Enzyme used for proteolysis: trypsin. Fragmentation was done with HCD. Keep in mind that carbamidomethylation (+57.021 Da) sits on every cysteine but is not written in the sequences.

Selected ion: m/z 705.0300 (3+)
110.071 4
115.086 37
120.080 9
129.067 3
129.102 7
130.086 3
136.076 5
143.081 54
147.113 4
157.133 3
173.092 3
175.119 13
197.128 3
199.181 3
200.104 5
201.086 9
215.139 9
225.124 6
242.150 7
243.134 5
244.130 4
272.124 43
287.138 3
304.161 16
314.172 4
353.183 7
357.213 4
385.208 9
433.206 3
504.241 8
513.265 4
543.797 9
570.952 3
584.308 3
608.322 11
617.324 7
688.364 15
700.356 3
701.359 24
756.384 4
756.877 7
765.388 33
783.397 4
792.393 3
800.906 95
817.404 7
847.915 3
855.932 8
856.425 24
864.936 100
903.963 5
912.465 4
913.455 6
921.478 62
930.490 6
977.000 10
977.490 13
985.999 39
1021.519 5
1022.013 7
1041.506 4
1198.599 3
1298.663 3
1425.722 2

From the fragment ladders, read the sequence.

The 3+ precursor ion, m/z 705.0300, has neutral mass 2112.068 Da.

y ions: C-terminus first, starting mass water plus a proton (19.018):
y1 175.119: +156.101 = R
y2 304.161: +129.042 = E
y3 433.206: +129.045 = E
y4 504.241: +71.035 = A
y5 617.324: +113.083 = L/I
y6 688.364: +71.040 = A
y7 817.404: +129.040 = E
y8 930.490: +113.086 = L/I
Delta (MH+ - last y): 1182.59 = a stretch of undetermined residues

We read the b series from the N-terminus, starting from a proton (1.007):
b2 143.081: +142.074 = tentatively A + A
b3 272.124: +129.043 = E
b4 385.208: +113.084 = L/I
b5 513.265: +128.057 = Q
b6 584.308: +71.043 = A
b? 1425.722: +841.414 = a stretch of undetermined residues

b 584.308 plus y 930.490 differs from the neutral mass plus two protons by 599.28 = a stretch of undetermined residues

Together the steps give <142.074>ELQA<599.28>LEALAEER, with each open stretch written as its mass. Each L may be isoleucine.

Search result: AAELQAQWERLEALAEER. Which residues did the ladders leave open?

AA accounts for the 142.074 gap (calc. 142.074).
QWER accounts for the 599.28 gap (calc. 599.282).
The peptide's calculated mass is 2112.060 Da.

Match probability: 0.99
Matched peaks:
mz,ion
115.09,a(2)
143.08,b(2)
173.09,internal AE-CO
175.12,y(1)
200.10,internal QA
201.09,internal AE
215.14,internal EL-CO
225.12,internal EL-H2O
242.15,internal LQ
243.13,internal EL
244.13,a(3)
272.12,b(3)
287.14,y(2)-NH3
304.16,y(2)
314.17,internal AEL
357.21,a(4)
385.21,b(4)
433.21,y(3)
504.24,y(4)
513.27,b(5)
543.80,y(9)^2
584.31,b(6)
608.32,y(10)^2
617.32,y(5)
688.36,y(6)
701.36,y(11)^2
756.38,y(12)-H2O^2
756.88,y(12)-NH3^2
765.39,y(12)^2
792.39,y(13)-NH3^2
800.91,y(13)^2
817.40,y(7)
855.93,y(14)-H2O^2
856.43,y(14)-NH3^2
864.94,y(14)^2
913.46,y(8)-NH3
921.48,y(15)^2
930.49,y(8)
977.00,y(16)-H2O^2
977.49,y(16)-NH3^2
986.00,y(16)^2
1021.52,y(17)^2
1022.01,y(17)^2+i
1198.60,y(10)-NH3
1425.72,b(12)